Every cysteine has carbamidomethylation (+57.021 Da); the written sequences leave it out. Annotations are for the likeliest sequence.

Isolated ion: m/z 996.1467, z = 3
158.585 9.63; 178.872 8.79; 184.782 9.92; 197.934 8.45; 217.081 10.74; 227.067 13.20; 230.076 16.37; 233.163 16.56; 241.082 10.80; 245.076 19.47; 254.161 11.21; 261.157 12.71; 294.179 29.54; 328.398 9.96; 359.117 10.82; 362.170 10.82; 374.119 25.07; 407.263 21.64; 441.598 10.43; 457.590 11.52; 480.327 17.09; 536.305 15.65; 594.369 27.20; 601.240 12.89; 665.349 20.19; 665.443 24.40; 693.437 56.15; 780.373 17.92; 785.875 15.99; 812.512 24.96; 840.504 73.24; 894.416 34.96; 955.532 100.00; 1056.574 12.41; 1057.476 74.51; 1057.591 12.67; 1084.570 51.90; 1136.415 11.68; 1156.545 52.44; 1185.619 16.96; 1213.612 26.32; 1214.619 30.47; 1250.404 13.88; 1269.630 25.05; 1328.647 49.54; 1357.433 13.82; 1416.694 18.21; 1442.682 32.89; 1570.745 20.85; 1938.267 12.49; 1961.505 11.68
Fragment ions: 955.532 [b8], 1057.476 [y8], 840.504 [b7], 693.437 [b6], 1156.545 [y9], 1084.570 [b9], 1328.647 [b11], 894.416 [y7], 1442.682 [b12], 1214.619 [b10+i], 294.179 [y2], 594.369 [b5], 1213.612 [b10], 374.119 [int(DEE)], 1269.630 [y10], 812.512 [a7], 665.443 [a6], 407.263 [y3], 1570.745 [b13], 665.349 [y5], 245.076 [int(DE)], 1416.694 [y11], 780.373 [y6], 480.327 [b4], 1185.619 [a10], 233.163 [int(FL-28)], 230.076 [int(N(deam)N)], 785.875 [b13(2+)], 536.305 [y4], 227.067 [int(DE-18)], 261.157 [int(FL)], 1056.574 [a9], 254.161 [b2], 359.117 [int(EN(deam)N)], 362.170 [int(VFD)], 217.081 [int(DE-28)]
Possible peptides:
1) RPLLNVFDEEN(deam)NQFLVYNDEELFK - highly likely, 85%
Mods: deamidation on N11 | Formula: C136H200N32O44 | Calculated mass: 2985.4396 Da | Explained intensity: 86% | Species: Flavobacterium johnsoniae | Order not shown by the fragments: R1-P2, F23-K24

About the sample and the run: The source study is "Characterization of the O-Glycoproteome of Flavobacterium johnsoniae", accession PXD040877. The sample analysed here came from Flavobacterium johnsoniae UW101. The sample: strain: UW101; material: soluble fraction; extract: SDS-PAGE gel bands, trypsin digest. Protein cleavage by trypsin. Spectra were acquired on Orbitrap Fusion Lumos.